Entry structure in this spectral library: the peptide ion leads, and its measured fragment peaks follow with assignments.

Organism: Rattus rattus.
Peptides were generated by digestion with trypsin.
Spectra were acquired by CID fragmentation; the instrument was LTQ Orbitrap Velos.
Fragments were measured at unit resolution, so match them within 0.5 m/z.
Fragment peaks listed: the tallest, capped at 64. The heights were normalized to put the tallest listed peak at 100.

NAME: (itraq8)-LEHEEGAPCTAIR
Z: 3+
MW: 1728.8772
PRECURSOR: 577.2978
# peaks
(173.2,4.1)
(175.1,13.3) "y1"
(176.1,4.9)
(187.0,12.7)
(188.2,6.4)
(195.2,5.2)
(201.2,14.4)
(202.2,3.7)
(219.5,3.8)
(221.2,4.2)
(241.1,6.1)
(249.2,8.0)
(258.1,4.0)
(259.2,4.1)
(267.2,13.5)
(271.4,6.7)
(298.2,10.0)
(299.2,4.3)
(305.3,6.0)
(316.5,6.1)
(330.8,3.9) "y6++"
(342.9,11.1) "b3++"
(369.5,4.4)
(376.5,8.2)
(377.4,4.1)
(378.4,6.1)
(407.3,7.0) "b4++"
(418.3,30.8) "b1"
(447.4,10.4)
(448.5,7.8)
(451.4,8.0)
(458.4,5.5)
(460.4,6.8) "y4"
(466.3,3.8)
(471.7,7.8)
(472.4,9.9)
(491.4,7.8)
(500.5,23.4) "b6++"
(508.4,7.4)
(511.6,4.0)
(513.0,5.7)
(524.3,5.0)
(535.8,9.3) "b7++"
(543.2,6.5)
(546.4,5.9)
(547.4,38.9) "b2"
(548.4,13.7) "b2 13C"
(549.4,7.2)
(656.5,4.1) "a3"
(660.4,100.0) "y6"
(661.4,26.6) "y6 13C"
(662.5,4.4)
(684.4,11.3) "b3"
(685.6,7.3)
(731.5,13.3) "y7"
(732.5,4.1) "y7 13C"
(779.3,5.6)
(788.5,36.4) "y8"
(789.5,10.3) "y8 13C"
(790.6,3.8)
(813.9,5.2)
(917.6,26.9) "y9"
(918.6,9.3) "y9 13C"
(1046.5,5.6) "y10"
END
Confidence: 99%

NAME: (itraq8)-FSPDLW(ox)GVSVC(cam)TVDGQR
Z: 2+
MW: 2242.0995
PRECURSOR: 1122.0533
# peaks
(360.2,69.5) "y3"
(424.4,15.8) "a1"
(452.3,39.1) "b1"
(475.3,7.9) "y4"
(511.3,8.3) "a2"
(521.3,26.0) "b2-H2O"
(539.3,32.3) "b2"
(576.3,8.2)
(675.4,10.7) "y6"
(705.5,7.7)
(751.5,79.6) "b4"
(752.5,26.9) "b4 13C"
(835.4,26.7) "y7"
(836.5,14.3)
(852.5,12.1)
(864.4,17.0) "b5"
(865.6,8.8)
(934.6,10.7) "y8"
(935.6,8.0) "y8 13C"
(951.6,7.2)
(1021.6,75.0) "y9"
(1022.5,43.5) "y9 13C"
(1038.6,10.2) "a6"
(1065.6,8.3)
(1066.6,26.1) "b6"
(1067.6,20.2) "b6 13C"
(1090.3,48.5)
(1091.1,16.4)
(1124.7,8.9)
(1164.7,11.5)
(1177.6,40.0) "y11"
(1178.6,32.4) "y11 13C"
(1194.6,12.3) "a8"
(1195.6,7.5)
(1222.7,30.3) "b8"
(1223.7,22.4) "b8 13C"
(1292.5,8.1)
(1327.7,7.7)
(1379.6,27.4) "y12"
(1380.6,22.8) "y12 13C"
(1390.7,12.5) "b10-H2O"
(1391.6,11.6) "b10-H2O 13C"
(1408.8,11.6) "b10"
(1475.8,8.4)
(1492.7,100.0) "y13"
(1493.7,91.7) "y13 13C"
(1494.7,25.5)
(1607.7,13.6) "y14"
(1608.8,12.1) "y14 13C"
(1687.8,7.9) "y15-NH3"
(1704.8,86.0) "y15"
(1705.7,94.3) "y15 13C"
(1706.7,28.8)
(1774.9,7.7) "y16-NH3"
(1791.8,73.8) "y16"
(1792.8,80.1) "y16 13C"
(1793.8,26.9)
(1883.9,90.4) "b14"
(1884.9,75.7) "b14 13C"
(1885.9,25.2)
(1921.8,10.9)
(1938.8,60.1)
(1939.9,66.8)
(1940.8,32.2)
END
Confidence: 90%